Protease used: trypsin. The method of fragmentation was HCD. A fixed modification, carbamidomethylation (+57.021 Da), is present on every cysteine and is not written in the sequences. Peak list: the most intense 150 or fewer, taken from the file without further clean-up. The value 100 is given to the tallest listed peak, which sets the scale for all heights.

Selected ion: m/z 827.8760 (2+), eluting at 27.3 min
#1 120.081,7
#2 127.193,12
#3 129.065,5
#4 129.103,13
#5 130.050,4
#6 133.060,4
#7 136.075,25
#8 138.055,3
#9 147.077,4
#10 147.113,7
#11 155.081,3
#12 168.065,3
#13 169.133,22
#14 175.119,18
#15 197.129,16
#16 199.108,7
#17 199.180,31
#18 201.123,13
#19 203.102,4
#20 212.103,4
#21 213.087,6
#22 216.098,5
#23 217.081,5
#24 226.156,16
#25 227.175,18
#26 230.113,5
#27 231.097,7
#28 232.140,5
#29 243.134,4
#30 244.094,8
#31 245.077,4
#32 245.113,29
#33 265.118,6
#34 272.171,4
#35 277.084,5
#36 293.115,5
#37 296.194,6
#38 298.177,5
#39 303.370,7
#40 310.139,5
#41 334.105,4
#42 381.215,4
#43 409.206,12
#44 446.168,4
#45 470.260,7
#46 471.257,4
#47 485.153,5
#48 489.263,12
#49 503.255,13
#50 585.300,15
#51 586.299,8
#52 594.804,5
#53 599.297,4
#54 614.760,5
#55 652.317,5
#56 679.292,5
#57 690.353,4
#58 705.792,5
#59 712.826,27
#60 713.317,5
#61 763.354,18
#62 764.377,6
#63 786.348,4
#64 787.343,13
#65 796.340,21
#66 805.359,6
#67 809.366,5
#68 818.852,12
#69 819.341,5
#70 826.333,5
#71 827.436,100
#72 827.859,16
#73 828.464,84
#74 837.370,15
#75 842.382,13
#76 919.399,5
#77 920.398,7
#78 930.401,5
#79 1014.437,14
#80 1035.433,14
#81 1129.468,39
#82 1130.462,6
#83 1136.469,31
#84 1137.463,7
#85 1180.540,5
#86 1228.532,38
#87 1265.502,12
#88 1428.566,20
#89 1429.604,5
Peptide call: IIYETDDDNSPTSGK
ID confidence: 99%
Mods: none; Formula: C69H107N17O30; Monoisotopic mass: 1653.7370 Da; Precursor error: +0.3 ppm; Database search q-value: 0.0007; Neutral mass: 1653.737 Da; Stretches of unproven order: N9-S10, P11-G14
Peaks accounted for:
y1-H2O+ 129.10
immonium Y 136.08
y1+ 147.11
a2+ 199.18
b2+ 227.18
y5-H2O+ 471.26
y5+ 489.26
y7+ 690.35
y13-H2O++ 705.79
y8-H2O+ 787.34
y8+ 805.36
y9+ 920.40
y10+ 1035.43
y11+ 1136.47
y11+ M+1 1137.46
y12+ 1265.50
y13+ 1428.57